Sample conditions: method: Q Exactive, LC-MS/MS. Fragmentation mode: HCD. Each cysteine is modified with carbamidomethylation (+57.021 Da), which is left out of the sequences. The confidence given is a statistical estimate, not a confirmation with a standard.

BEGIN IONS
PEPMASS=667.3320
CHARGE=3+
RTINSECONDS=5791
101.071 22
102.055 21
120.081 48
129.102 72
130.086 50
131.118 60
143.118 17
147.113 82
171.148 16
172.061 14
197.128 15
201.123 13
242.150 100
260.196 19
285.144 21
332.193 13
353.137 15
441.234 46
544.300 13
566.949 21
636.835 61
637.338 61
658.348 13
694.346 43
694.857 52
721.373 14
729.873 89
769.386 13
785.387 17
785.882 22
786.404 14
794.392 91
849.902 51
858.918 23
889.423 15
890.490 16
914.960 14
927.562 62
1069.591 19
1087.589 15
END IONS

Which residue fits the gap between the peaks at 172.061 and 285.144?
That is a gap of 113.083, so it matches leucine or isoleucine (L/I) (residue mass 113.084).

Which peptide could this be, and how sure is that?
[Acetyl]-ELQEADGQCPVDRSLLK
Assignment confidence: 99%

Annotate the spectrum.
- 101.071: immonium Q
- 102.055: immonium E
- 129.102: y_1-H2O
- 130.086: y_1-NH3
- 147.113: y_1
- 172.061: b_1
- 197.128: PV internal
- 201.123: SL internal
- 242.150: LQ internal
- 260.196: y_2
- 285.144: b_2
- 544.300: y_9 2+
- 636.835: y_11 2+
- 637.338: y_11 2+ iso1
- 694.346: y_12 2+
- 729.873: y_13 2+
- 785.387: y_14-H2O 2+
- 785.882: y_14-NH3 2+
- 794.392: y_14 2+
- 849.902: y_15-NH3 2+
- 914.960: y_16 2+
- 927.562: y_8
- 1069.591: y_9-H2O
- 1087.589: y_9

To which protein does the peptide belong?
Lysophosphatidic acid phosphatase type 6 (ACP6, Q9NPH0), residues 33 to 49.

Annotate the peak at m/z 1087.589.
The m/z 1087.589 peak is y_9, meaning the last 9 residues (CPVDRSLLK), charge 1+.

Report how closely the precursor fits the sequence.
Computed m/z 667.3300, giving +3.1 ppm error.